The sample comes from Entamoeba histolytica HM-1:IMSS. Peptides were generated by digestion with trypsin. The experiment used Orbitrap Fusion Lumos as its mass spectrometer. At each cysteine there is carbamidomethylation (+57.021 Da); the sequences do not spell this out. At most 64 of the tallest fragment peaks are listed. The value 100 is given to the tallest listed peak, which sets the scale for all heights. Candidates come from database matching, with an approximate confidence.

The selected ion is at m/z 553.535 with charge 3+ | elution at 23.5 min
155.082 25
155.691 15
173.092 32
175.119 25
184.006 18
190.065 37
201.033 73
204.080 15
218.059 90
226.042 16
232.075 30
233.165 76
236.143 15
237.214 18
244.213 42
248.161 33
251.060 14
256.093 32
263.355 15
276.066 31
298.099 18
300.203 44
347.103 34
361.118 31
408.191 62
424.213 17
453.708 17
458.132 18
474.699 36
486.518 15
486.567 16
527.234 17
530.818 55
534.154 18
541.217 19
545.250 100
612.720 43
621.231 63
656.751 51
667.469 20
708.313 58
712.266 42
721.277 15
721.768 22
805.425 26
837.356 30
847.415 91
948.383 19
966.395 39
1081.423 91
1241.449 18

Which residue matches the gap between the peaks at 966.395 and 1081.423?
The gap comes to 115.028. The residue that fits is aspartate (D), residue mass 115.027.

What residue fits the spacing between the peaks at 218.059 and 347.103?
A difference of 129.044 is observed; it matches glutamate (E), residue mass 129.043.

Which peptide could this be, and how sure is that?
1. GCEACDEEYHCTK (0.99)

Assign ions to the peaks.
ion	m/z
a2	190.065
int. AC-CO	204.080
b2	218.059
int. AC	232.075
y2	248.161
int. CD	276.066
int. HC	298.099
b3	347.103
int. CEA	361.118
y3	408.191
y7-H2O^2	474.699
y4-H2O	527.234
int. CDEE	534.154
y8^2	541.217
y4	545.250
y9-NH3^2	612.720
y9^2	621.231
y10^2	656.751
y5	708.313
y11-H2O^2	712.266
y11^2	721.277
y6	837.356
y7-H2O	948.383
y7	966.395
y8	1081.423
y9	1241.449

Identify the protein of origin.
Tyrosine kinase, putative (EHI_195050, C4M410), residues 60 to 72 (not unique: other genes encoding it, 2).

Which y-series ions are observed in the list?
y2, y3, y4, y5, y6, y7, y8, y9, y10 and y11.

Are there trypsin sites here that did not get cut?
No missed cleavages.